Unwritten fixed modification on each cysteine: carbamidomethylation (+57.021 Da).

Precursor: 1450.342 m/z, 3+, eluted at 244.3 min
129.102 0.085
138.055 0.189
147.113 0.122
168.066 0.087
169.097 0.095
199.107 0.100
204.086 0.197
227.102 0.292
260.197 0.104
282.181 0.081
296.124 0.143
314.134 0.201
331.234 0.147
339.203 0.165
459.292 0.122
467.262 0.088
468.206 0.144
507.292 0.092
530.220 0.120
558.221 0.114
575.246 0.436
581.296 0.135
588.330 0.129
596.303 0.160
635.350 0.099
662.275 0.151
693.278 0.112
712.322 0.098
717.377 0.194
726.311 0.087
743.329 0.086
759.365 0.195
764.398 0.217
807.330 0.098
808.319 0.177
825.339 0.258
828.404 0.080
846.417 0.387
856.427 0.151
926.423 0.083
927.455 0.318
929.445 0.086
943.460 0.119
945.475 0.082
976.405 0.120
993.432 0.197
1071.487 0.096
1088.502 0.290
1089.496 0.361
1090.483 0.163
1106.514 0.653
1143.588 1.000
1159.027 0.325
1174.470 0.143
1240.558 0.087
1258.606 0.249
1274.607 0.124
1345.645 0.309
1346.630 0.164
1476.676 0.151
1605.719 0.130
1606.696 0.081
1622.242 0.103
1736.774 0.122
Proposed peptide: YSPESFNPALPAPIQQEYPSGPEIMEMSDPTVEEEQALK, probability 99%
Modifications: none
Molecular formula: C192H290N44O67S2
Species: Homo sapiens
Measured neutral mass: 4348.004 Da
What each peak is: {"y1-H2O": 129.102, "y1": 147.113, "int(PA)": 169.097, "int(PT)": 199.107, "int(PE)": 227.102, "y2": 260.197, "int(PAL)": 282.181, "int(SPE-H2O)": 296.124, "int(SPE)": 314.134, "y3": 331.234, "int(PIQ)": 339.203, "y4": 459.292, "int(PIQQ)": 467.262, "int(PSGPE)": 468.206, "int(PAPIQ)": 507.292, "int(PESFN)": 575.246, "int(PSGPEI)": 581.296, "y5": 588.330, "int(PIQQE)": 596.303, "int(PAPIQQ)": 635.350, "b6-H2O": 693.278, "y6": 717.377, "int(PIQQEY)": 759.365, "b7-H2O": 807.330, "b7-NH3": 808.319, "b7": 825.339, "y7-H2O": 828.404, "y7": 846.417, "y8": 945.475, "b9-NH3": 976.405, "b9": 993.432, "b10-H2O": 1088.502, "b10-NH3": 1089.496, "b10": 1106.514, "y10": 1143.588, "y21++": 1159.027, "y22++": 1240.558, "y11": 1258.606, "b12": 1274.607, "y12": 1345.645, "y13": 1476.676, "y14": 1605.719, "y29++": 1622.242, "y15": 1736.774}

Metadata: Sampled organism(s): Homo sapiens. Sample conditions: material: ejaculated spermatozoa. The proteins underwent trypsin digestion. Fragmentation was carried out by HCD.